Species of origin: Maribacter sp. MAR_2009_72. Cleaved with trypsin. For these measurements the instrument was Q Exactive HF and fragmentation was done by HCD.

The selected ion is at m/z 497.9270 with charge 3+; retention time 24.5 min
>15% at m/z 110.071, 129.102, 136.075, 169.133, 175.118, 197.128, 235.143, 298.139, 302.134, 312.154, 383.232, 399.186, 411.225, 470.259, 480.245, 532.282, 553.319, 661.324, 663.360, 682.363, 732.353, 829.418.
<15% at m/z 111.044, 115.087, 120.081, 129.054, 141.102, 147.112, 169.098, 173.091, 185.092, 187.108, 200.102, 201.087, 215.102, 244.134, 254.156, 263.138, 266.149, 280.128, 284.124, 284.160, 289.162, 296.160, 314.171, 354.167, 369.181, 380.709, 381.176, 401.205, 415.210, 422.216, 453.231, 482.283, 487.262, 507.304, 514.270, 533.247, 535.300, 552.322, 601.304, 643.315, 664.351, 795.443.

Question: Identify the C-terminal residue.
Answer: Arginine, R.

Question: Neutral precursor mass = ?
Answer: Mass (neutral) 1490.759 Da, computed as (m/z − 1.00728) × 3.

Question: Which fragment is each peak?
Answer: y1 (175.118) | y2 (289.162) | y5 (532.282) | y6 (661.324) | y7 (732.353) | y8 (829.418) | y8++ (415.210) | b4 (422.216) | b5 (535.300) | b6 (663.360) | b7++ (380.709) | y5-H2O (514.270) | y6-H2O (643.315) | a5 (507.304) | internal PAE-H2O (280.128) | internal PAE (298.139) | imm H (110.071)

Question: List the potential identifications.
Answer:
- GLHNLQPAEGSVNR	99%

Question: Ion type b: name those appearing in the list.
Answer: b4, b5, b6 and b7.

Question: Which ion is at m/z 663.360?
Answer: The m/z 663.360 peak is b6, meaning the first 6 residues (GLHNLQ), charge 1+.